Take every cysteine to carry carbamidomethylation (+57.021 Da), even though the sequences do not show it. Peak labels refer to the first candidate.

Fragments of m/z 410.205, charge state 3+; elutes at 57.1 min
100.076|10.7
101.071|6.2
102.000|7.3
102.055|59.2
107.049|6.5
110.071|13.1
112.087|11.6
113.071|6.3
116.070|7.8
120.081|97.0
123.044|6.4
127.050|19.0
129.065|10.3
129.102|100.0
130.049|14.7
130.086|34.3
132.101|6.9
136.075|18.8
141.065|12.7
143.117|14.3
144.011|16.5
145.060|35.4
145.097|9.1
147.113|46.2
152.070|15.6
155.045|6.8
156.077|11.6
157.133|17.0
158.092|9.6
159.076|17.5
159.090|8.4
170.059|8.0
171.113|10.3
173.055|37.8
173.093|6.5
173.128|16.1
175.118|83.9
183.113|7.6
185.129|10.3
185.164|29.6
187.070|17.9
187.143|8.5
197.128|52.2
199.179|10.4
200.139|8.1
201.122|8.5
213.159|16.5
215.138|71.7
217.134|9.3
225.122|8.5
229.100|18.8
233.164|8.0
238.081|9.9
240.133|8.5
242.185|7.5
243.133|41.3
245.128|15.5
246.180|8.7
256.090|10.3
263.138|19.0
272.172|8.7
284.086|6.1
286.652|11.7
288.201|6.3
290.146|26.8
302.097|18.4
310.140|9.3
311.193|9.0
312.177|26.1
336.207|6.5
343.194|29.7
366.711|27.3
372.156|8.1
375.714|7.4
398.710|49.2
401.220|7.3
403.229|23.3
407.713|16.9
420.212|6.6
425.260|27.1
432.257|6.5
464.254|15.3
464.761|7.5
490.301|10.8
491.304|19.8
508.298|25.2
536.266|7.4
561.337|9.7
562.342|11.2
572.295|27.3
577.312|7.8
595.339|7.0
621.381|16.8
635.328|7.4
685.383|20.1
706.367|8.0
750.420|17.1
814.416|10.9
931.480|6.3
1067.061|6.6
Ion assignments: y1 +R 175.118, y2 +H 312.177, y3 +L 425.260, y4 +M(ox) 572.295, y4^2+ 286.652, y5 +I 685.383, y5^2+ 343.194, y6 +E 814.416, y6^2+ 407.713, y7^2+ +L 464.254, b2 +DG 173.055, b3 +E 302.097, y1-NH3 158.092, y4-CH4SO 508.298, y5-CH4SO 621.381, y5-CH4SO^2+ 311.193, y6-CH4SO 750.420, y6-CH4SO^2+ 375.714, y6-H2O^2+ 398.710, y7-CH4SO^2+ 432.257, b2-H2O 155.045, b3-H2O 284.086, a2 145.060, imm E 102.055, imm H 110.071, imm R-NH3 112.087
Peptide: DGELEIM(ox)LHR
Conf.: secure, 99%
Also possible: none
PTMs: oxidation on M7 | Elemental formula: C51H85N15O18S | Calculated monoisotopic mass: 1227.5918 Da | Share of listed intensity explained: 33% | Backbone bonds with an ion: 8 of 9 | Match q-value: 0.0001 | Residues the ladder does not order: D1-G2

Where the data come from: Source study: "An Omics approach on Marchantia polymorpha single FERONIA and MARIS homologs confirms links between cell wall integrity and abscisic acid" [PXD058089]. The sample originates from Marchantia polymorpha. Conditions of this sample: run type: fraction series; material: thallus with rhizoids; pooled conditions: Tak-1, Tak-2, Mpfer-1, Mpmri-1; extract: strong cation exchange fractionation; fraction: SCX fraction 8. Digestion protease: trypsin. MS instrument: Q Exactive Plus | fragmentation: HCD.